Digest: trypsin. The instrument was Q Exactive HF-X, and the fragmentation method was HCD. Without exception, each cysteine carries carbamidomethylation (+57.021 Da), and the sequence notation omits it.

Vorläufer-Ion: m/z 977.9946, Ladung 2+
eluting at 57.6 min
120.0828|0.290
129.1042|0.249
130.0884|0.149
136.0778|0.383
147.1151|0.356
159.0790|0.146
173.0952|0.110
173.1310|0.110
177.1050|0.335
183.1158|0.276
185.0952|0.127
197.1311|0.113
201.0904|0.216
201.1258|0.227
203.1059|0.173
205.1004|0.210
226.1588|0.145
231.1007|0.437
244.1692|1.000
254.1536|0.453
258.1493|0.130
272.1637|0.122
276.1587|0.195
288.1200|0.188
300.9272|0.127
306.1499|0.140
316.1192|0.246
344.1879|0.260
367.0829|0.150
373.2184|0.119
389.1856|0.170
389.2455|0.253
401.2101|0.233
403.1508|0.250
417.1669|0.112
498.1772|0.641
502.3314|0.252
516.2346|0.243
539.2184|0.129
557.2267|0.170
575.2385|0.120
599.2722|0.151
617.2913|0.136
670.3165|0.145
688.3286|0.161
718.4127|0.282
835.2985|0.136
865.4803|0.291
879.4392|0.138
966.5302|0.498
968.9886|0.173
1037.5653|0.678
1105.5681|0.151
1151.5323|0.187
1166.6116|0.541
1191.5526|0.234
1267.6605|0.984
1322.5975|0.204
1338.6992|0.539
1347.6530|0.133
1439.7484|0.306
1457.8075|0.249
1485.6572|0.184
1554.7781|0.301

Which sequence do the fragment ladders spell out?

In neutral form, the 2+ precursor at m/z 977.9946 has a mass of 1953.975 Da.

y series, C-terminal end first, starting from the mass of water plus a proton (19.018):
y1 147.1151: +128.0973 = K
y2 276.1587: +129.0436 = E
y3 389.2455: +113.0868 = L/I
y4 502.3314: +113.0859 = L/I
y6 718.4127: +216.0813 = perhaps D + T, or E + S (order unknown)
y7 865.4803: +147.0676 = F
y8 966.5302: +101.0499 = T
y9 1037.5653: +71.0351 = A
y10 1166.6116: +129.0463 = E
y11 1267.6605: +101.0489 = T
y12 1338.6992: +71.0387 = A
y13 1439.7484: +101.0492 = T
y14 1554.7781: +115.0297 = D
Last y -> MH+ (whole peptide): 400.20 = residues not identified by this step

Reading from the N-terminal end, the b series starts at a proton (1.007):
b2 201.1258: +200.1185 = perhaps L/I + S, or T + V (order unknown)
b3 272.1637: +71.0379 = A
b4 401.2101: +129.0464 = E
b5 516.2346: +115.0245 = D
b6 617.2913: +101.0567 = T
b7 688.3286: +71.0373 = A

Putting the steps together: (200.1185 Da)AEDTATEATF(216.0813 Da)LLEK. This is not a full sequence. L = Leu or Ile.

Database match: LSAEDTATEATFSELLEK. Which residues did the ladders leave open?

The gap of 200.1185 is LS, calculated 200.116.
The gap of 216.0813 is SE, calculated 216.075.
Total: 1953.942 Da calculated, 1953.975 Da from the precursor.

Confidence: 0.99
Labelled peaks: 147.1151 (y1), 276.1587 (y2), 389.2455 (y3), 502.3314 (y4), 718.4127 (y6), 865.4803 (y7), 966.5302 (y8), 1037.5653 (y9), 1166.6116 (y10), 1267.6605 (y11), 1338.6992 (y12), 1439.7484 (y13), 1554.7781 (y14), 201.1258 (b2), 272.1637 (b3), 401.2101 (b4), 516.2346 (b5), 617.2913 (b6), 688.3286 (b7), 129.1042 (y1-H2O), 130.0884 (y1-NH3), 258.1493 (y2-H2O), 183.1158 (b2-H2O), 254.1536 (b3-H2O), 599.2722 (b6-H2O), 670.3165 (b7-H2O), 173.1310 (a2), 244.1692 (a3), 968.9886 (p-H2O^2), 159.0790 (SA internal), 173.0952 (TA internal), 201.0904 (AE internal), 203.1059 (TE-CO internal), 231.1007 (TE internal), 316.1192 (AED internal), 403.1508 (SAED internal), 417.1669 (AEDT internal), 120.0828 (imm(F))